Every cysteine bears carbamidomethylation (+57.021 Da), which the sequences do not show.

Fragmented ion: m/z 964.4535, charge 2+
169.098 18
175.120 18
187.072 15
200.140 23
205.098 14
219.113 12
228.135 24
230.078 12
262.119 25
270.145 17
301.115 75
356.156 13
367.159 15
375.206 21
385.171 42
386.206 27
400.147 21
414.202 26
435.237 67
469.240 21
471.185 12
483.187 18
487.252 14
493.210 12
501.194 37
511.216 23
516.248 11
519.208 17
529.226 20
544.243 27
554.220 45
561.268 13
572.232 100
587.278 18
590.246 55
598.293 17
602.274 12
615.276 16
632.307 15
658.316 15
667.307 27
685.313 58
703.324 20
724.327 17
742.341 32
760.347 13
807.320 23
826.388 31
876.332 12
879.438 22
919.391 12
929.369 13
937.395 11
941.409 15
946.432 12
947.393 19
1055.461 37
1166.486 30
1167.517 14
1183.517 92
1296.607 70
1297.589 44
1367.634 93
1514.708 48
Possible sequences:
#1 ADNLFAIQNDNNYPYR	confident
Molecular formula: C85H122N24O28
Monoisotopic mass: 1926.8860 Da
Intensity explained: 42%
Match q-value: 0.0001
Observed mass: 1926.892 Da
Order not shown by the fragments: A1-D2, N11-Y13, P14-Y15
Peak labels:
* 175.120 = y1
* 435.237 = y3
* 826.388 = y6
* 941.409 = y7
* 1055.461 = y8
* 1183.517 = y9
* 1296.607 = y10
* 1367.634 = y11
* 1514.708 = y12
* 187.072 = b2
* 301.115 = b3
* 414.202 = b4
* 561.268 = b5
* 632.307 = b6
* 1166.486 = y9-17
* 544.243 = b5-17
* 615.276 = b6-17
* 386.206 = a4
* 375.206 = int. NLF

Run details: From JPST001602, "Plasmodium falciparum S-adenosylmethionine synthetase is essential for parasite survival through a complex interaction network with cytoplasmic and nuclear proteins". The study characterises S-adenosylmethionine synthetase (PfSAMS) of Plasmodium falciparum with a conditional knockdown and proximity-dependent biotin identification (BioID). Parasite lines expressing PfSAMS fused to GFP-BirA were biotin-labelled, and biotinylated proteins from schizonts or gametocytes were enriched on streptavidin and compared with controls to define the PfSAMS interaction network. Conditions of this sample: organism: Plasmodium falciparum; strain: NF54; extract: streptavidin pull-down of biotinylated proteins; method: nanoLC-MS/MS Orbitrap Exploris 480 DDA positive mode. For digestion, trypsin was used. The experiment used HCD for fragmentation.